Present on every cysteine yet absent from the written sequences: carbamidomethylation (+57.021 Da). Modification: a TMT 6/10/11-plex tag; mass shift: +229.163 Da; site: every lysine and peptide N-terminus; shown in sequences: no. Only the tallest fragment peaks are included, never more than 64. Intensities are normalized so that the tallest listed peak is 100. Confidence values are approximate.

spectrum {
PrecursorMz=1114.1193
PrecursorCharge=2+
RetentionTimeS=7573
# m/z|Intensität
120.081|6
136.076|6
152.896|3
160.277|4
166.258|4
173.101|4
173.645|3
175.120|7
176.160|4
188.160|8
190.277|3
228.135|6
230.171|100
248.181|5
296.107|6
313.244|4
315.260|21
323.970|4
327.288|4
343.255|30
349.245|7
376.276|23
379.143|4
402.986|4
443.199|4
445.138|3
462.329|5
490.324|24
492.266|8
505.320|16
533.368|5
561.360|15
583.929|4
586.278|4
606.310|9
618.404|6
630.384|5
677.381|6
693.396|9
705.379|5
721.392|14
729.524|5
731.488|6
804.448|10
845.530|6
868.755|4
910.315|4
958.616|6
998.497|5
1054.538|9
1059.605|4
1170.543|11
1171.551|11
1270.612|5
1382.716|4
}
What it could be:
* LFACYNDGVINLLEK (confidence 99%)
Mass error: +5.2 ppm
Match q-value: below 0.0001
From protein: Clathrin coat assembly protein AP180 (Snap91, Q61548)
Protein's organism: Mus musculus
Neutral mass: 2226.224 Da
Order not shown by the fragments: Y5-N6, D7-G8
Labelled peaks: {"y1": 376.276, "y2": 505.320, "y3": 618.404, "y4": 731.488, "y5": 845.530, "y6": 958.616, "b1": 343.255, "b2": 490.324, "b3": 561.360, "b4": 721.392, "b6": 998.497, "b8": 1170.543, "a1": 315.260, "a2": 462.329, "a3": 533.368, "a4": 693.396, "internal IN": 228.135, "internal FAC": 379.143, "immonium F": 120.081, "immonium Y": 136.076, "whole tag": 230.171, "b8 iso1": 1171.551}

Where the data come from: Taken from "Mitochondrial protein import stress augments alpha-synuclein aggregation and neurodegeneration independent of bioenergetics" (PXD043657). Organism: Mus musculus. Sample details: material: spinal cord, Triton X-100 insoluble fraction; extract: 0.5% Triton X-100 insoluble fraction. The proteins underwent trypsin digestion. What were the spectra measured on? Orbitrap Fusion Lumos.